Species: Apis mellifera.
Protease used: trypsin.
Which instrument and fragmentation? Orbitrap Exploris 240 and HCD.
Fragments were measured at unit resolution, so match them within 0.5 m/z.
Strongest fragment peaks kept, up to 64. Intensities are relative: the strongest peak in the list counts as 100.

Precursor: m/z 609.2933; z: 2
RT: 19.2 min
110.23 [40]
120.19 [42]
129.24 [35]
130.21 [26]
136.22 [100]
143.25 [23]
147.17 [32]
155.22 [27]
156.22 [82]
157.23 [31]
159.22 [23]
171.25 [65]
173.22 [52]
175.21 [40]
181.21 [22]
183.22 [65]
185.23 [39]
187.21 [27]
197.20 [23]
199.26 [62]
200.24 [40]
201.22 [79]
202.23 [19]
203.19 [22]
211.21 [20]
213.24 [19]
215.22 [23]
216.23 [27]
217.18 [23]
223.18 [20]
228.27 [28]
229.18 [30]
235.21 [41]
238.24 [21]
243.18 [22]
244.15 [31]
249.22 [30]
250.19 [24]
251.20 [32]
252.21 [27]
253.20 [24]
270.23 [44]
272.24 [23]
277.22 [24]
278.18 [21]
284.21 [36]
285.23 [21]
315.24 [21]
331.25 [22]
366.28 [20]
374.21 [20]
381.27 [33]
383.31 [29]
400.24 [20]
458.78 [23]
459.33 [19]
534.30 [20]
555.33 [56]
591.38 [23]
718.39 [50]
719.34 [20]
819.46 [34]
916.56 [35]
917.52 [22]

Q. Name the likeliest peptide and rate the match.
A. LSTPTYGDLNH
Match probability: 99%

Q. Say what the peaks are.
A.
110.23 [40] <immonium H>
120.19 [42] <unknown>
129.24 [35] <unknown>
130.21 [26] <unknown>
136.22 [100] <immonium Y>
143.25 [23] <unknown>
147.17 [32] <unknown>
155.22 [27] <unknown>
156.22 [82] <y1>
157.23 [31] <unknown>
159.22 [23] <unknown>
171.25 [65] <unknown>
173.22 [52] <a2>
175.21 [40] <unknown>
181.21 [22] <unknown>
183.22 [65] <b2-H2O>
185.23 [39] <unknown>
187.21 [27] <unknown>
197.20 [23] <unknown>
199.26 [62] <unknown>
200.24 [40] <unknown>
201.22 [79] <b2>
202.23 [19] <unknown>
203.19 [22] <unknown>
211.21 [20] <unknown>
213.24 [19] <unknown>
215.22 [23] <unknown>
216.23 [27] <unknown>
217.18 [23] <unknown>
223.18 [20] <unknown>
228.27 [28] <unknown>
229.18 [30] <unknown>
235.21 [41] <unknown>
238.24 [21] <unknown>
243.18 [22] <unknown>
244.15 [31] <unknown>
249.22 [30] <unknown>
250.19 [24] <unknown>
251.20 [32] <unknown>
252.21 [27] <unknown>
253.20 [24] <unknown>
270.23 [44] <y2>
272.24 [23] <unknown>
277.22 [24] <unknown>
278.18 [21] <unknown>
284.21 [36] <b3-H2O>
285.23 [21] <unknown>
315.24 [21] <unknown>
331.25 [22] <unknown>
366.28 [20] <y3-NH3>
374.21 [20] <unknown>
381.27 [33] <b4-H2O>
383.31 [29] <y3>
400.24 [20] <unknown>
458.78 [23] <y8²⁺>
459.33 [19] <unknown>
534.30 [20] <unknown>
555.33 [56] <y5>
591.38 [23] <unknown>
718.39 [50] <y6>
719.34 [20] <y6 isotope>
819.46 [34] <y7>
916.56 [35] <y8>
917.52 [22] <y8 isotope>

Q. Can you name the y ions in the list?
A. y1, y2, y3, y5, y6, y7 and y8.